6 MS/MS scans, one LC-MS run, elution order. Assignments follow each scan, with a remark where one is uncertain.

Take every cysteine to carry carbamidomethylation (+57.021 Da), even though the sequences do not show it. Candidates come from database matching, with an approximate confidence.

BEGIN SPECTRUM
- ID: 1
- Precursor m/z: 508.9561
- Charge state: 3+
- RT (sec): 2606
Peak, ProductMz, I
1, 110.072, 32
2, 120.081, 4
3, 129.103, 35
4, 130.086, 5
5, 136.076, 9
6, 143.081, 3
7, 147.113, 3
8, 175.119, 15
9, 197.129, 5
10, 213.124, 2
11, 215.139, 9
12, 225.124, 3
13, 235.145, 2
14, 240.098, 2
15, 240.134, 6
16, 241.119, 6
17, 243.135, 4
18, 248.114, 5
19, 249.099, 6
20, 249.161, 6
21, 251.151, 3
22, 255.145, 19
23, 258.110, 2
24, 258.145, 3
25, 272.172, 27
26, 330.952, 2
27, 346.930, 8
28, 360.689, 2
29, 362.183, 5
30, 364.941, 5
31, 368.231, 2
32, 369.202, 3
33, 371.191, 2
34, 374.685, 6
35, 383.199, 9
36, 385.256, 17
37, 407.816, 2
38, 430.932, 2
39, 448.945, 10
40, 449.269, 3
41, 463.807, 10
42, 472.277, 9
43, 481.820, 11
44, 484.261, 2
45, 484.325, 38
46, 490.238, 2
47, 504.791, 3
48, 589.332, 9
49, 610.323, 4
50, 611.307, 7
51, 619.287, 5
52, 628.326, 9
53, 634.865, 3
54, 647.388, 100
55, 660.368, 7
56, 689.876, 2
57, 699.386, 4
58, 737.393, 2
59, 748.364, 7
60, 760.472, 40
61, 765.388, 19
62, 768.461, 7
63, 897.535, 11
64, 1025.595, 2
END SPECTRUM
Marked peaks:
175.12 y1
272.17 y2
385.26 y3
484.33 y4
647.39 y5
760.47 y6
897.54 y7
449.27 y7(2+)
1025.60 y8
258.15 b2
628.33 b5
765.39 b6
383.20 b6(2+)
255.15 y2-NH3
368.23 y3-NH3
689.88 y11-H2O(2+)
240.13 b2-H2O
241.12 b2-NH3
610.32 b5-H2O
611.31 b5-NH3
748.36 b6-NH3
374.69 b6-NH3(2+)
737.39 a6
215.14 int EI-CO
225.12 int EI-H2O
243.14 int EI
251.15 int HL
258.11 int Q[Deamidated]Q
371.19 int IQ[Deamidated]Q
110.07 immonium H
136.08 immonium Y
Suggested sequence: KEIQ[Deamidated]QHLYVIPR (high, 85%); else KEIQQ[Deamidated]HLYVIPR (very low, 15%)
The site of the modification is ambiguous.
PTMs: deamidation on Q4 | Share of listed intensity explained: 69% | Stretches of unproven order: K1-E2, I3-Q4

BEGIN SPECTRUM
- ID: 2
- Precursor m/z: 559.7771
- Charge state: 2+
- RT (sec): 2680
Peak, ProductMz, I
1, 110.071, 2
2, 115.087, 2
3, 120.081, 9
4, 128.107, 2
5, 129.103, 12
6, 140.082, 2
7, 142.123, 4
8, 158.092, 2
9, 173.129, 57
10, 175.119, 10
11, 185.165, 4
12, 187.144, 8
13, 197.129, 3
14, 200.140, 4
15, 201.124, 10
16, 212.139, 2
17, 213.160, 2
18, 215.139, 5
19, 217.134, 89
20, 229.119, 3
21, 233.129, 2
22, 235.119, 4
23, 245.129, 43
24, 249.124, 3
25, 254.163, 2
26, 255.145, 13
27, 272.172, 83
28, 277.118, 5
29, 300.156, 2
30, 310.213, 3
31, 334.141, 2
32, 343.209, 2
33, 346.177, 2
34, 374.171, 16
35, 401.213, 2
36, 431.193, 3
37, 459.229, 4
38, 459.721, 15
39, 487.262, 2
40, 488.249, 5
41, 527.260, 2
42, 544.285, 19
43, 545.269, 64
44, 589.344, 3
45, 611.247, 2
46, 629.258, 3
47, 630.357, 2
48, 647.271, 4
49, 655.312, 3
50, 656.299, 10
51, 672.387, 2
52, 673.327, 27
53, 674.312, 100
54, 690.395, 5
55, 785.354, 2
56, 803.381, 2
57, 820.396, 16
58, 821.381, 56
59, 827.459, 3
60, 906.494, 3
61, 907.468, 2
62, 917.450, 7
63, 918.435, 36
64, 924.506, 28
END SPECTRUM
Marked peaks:
175.12 y1
272.17 y2
401.21 y3
488.25 y4
545.27 y5
674.31 y6
821.38 y7
918.44 y8
459.72 y8(2+)
201.12 b2
158.09 y1-NH3
254.16 y2-H2O
255.15 y2-NH3
527.26 y5-H2O
656.30 y6-H2O
173.13 a2
217.13 int PF-CO
245.13 int PF
249.12 int FE-CO
277.12 int FE
334.14 int FEG
374.17 int PFE
431.19 int PFEG
647.27 int PFEGSQ[Deamidated]
120.08 immonium F
Suggested sequence: SLPFEGSQ[Deamidated]PR (very high, 99%)
PTMs: deamidation on Q8 | Share of listed intensity explained: 76% | Stretches of unproven order: S1-L2

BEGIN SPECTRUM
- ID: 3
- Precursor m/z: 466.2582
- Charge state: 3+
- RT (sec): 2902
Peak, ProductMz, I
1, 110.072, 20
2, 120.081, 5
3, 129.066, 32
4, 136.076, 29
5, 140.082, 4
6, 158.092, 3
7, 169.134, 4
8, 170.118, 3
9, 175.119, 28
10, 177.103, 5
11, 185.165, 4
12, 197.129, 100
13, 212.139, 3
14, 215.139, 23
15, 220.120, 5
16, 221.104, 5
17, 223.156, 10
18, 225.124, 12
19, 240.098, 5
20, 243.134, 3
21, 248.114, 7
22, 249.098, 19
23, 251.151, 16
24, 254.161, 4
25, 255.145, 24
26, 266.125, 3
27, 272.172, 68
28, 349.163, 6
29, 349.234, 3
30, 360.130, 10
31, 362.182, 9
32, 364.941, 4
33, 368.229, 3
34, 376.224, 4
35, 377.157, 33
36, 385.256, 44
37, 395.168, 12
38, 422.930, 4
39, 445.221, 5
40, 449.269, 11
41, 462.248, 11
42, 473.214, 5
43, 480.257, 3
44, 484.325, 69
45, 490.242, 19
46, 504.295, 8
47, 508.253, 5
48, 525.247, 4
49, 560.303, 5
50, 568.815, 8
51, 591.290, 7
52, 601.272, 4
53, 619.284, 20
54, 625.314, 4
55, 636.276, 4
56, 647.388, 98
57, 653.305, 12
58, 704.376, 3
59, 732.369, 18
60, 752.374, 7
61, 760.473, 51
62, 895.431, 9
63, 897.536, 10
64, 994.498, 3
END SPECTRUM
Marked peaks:
175.12 y1
272.17 y2
385.26 y3
484.33 y4
647.39 y5
760.47 y6
897.54 y7
449.27 y7(2+)
243.13 b2
158.09 y1-NH3
254.16 y2-H2O
255.15 y2-NH3
368.23 y3-NH3
225.12 b2-H2O
619.28 b5-H2O
732.37 b6-H2O
895.43 b7-H2O
994.50 b8-H2O
215.14 a2
223.16 int HL-CO
251.15 int HL
376.22 int LYV
395.17 int QQ[Deamidated]H
508.25 int IQQ[Deamidated]H
110.07 immonium H
136.08 immonium Y
Suggested sequence: EIQQ[Deamidated]HLYVIPR (low, 55%); else EIQ[Deamidated]QHLYVIPR (low, 45%)
The site of the modification is ambiguous.

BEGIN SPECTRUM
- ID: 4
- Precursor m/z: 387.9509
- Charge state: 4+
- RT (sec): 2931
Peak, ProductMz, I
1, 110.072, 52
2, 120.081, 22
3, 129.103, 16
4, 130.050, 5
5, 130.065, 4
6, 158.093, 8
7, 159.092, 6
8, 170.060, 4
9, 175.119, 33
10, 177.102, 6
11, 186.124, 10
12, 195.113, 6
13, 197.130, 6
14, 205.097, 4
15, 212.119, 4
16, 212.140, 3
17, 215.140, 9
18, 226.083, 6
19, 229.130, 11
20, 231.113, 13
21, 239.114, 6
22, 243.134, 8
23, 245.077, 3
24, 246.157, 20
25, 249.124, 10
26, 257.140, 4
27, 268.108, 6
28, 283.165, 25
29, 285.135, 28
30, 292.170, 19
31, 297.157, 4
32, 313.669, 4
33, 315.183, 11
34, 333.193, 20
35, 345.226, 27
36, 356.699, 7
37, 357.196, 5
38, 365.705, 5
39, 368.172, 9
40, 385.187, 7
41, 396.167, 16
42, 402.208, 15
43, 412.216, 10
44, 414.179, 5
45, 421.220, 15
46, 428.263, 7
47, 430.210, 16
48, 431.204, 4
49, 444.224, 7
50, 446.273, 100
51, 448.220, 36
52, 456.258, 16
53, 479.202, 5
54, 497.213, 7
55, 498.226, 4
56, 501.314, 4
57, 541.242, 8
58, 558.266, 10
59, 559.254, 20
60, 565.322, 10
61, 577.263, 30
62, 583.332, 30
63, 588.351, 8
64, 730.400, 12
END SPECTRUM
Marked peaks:
175.12 y1
246.16 y2
345.23 y3
446.27 y4
583.33 y5
292.17 y5(2+)
195.11 y5(3+)
730.40 y6
365.71 y6(2+)
186.12 b2
333.19 b3
448.22 b4
577.26 b5
158.09 y1-NH3
229.13 y2-NH3
428.26 y4-H2O
565.32 y5-H2O
283.17 y5-H2O(2+)
356.70 y6-H2O(2+)
421.22 y7-H2O(2+)
315.18 b3-H2O
430.21 b4-H2O
559.25 b5-H2O
177.10 int GF-CO
205.10 int GF
215.14 int EL-CO
239.11 int HT
243.13 int EL
245.08 int DE
257.14 int FH-CO
285.14 int FH
396.17 int EFH-H2O
414.18 int EFH
110.07 immonium H
120.08 immonium F
Suggested sequence: KGFDELEFHTVAR (very high, 99%)
PTMs: none | Share of listed intensity explained: 75% | Stretches of unproven order: K1-G2, L6-E7

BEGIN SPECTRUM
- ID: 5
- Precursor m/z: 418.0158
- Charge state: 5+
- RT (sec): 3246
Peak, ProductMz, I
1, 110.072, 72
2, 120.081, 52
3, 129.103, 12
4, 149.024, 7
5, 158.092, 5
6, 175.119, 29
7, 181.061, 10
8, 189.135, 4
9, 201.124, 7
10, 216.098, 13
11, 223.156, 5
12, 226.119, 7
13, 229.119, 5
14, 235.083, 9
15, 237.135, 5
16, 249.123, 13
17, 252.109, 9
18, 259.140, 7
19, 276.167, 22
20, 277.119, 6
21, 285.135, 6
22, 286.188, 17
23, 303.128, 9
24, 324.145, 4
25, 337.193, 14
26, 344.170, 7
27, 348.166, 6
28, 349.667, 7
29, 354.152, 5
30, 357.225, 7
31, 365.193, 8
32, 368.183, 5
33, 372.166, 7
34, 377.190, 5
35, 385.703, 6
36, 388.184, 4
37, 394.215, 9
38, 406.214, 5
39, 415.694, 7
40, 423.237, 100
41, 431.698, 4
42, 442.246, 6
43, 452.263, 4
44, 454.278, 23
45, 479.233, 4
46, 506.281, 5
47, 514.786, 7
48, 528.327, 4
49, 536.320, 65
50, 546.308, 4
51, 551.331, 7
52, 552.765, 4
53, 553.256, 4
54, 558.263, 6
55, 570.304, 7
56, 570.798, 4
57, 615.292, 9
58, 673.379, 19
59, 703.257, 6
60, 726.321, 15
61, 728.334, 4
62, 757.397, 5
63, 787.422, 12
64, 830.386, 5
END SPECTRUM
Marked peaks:
175.12 y1
276.17 y2
423.24 y3
536.32 y4
673.38 y5
337.19 y5(2+)
787.42 y6
394.22 y6(2+)
514.79 y9(2+)
216.10 b2
830.39 b7
415.69 b7(2+)
558.26 b10(2+)
158.09 y1-NH3
259.14 y2-NH3
385.70 y6-NH3(2+)
442.25 y7-NH3(2+)
570.30 y10-H2O(2+)
570.80 y10-NH3(2+)
303.13 a3
201.12 int VE-CO
229.12 int VE
237.14 int HV
249.12 int FT
252.11 int NH
285.14 int FH
365.19 int LNH
372.17 int SFH
110.07 immonium H
120.08 immonium F
Suggested sequence: SQDKSFHVEGALNHIFTR (very high, 99%)
PTMs: none | Share of listed intensity explained: 70% | Stretches of unproven order: S1-Q2, D3-H7, V8-E9, A11-L12

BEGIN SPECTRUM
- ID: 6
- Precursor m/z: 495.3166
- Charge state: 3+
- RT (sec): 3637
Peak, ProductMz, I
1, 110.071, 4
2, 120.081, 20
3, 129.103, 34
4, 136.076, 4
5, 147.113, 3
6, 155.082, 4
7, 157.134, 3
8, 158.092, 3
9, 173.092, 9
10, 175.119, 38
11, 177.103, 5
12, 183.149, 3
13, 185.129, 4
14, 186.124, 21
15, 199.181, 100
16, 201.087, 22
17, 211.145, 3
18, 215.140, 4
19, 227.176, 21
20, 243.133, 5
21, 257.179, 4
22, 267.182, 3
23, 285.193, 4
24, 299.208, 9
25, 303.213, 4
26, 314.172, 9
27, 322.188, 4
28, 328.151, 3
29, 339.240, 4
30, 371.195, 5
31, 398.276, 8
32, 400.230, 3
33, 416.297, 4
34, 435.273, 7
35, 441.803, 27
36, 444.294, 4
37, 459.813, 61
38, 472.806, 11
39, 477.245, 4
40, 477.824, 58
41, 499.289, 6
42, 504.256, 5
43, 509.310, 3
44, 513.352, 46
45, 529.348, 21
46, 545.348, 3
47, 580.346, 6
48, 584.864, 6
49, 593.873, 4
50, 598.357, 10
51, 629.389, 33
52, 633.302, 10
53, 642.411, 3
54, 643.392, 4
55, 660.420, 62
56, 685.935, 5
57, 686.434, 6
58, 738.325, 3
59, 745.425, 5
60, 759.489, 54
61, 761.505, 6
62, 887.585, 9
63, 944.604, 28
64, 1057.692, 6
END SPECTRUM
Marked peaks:
175.12 y1
303.21 y2
416.30 y3
513.35 y4
257.18 y4(2+)
660.42 y5
759.49 y6
887.59 y7
444.29 y7(2+)
944.60 y8
472.81 y8(2+)
1057.69 y9
529.35 y9(2+)
593.87 y10(2+)
629.39 y11(2+)
685.94 y12(2+)
227.18 b2
158.09 y1-NH3
643.39 y5-NH3
584.86 y10-H2O(2+)
199.18 a2
157.13 int IA-CO
173.09 int AE-CO
183.15 int PL-CO
185.13 int IA
186.12 int GK
201.09 int AE
211.15 int PL
215.14 int EL-CO
243.13 int EL
285.19 int GKV
299.21 int LGK
314.17 int IAE
339.24 int PLK
371.20 int AELG
398.28 int LGKV
120.08 immonium F
686.43 y12(2+) iso1
Suggested sequence: LIAELGKVFPLKR (very high, 99%)
PTMs: none | Share of listed intensity explained: 68% | Stretches of unproven order: none

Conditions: The biological material was derived from Homo sapiens. Proteins were cut into peptides with trypsin. Tandem mass spectra were obtained by HCD.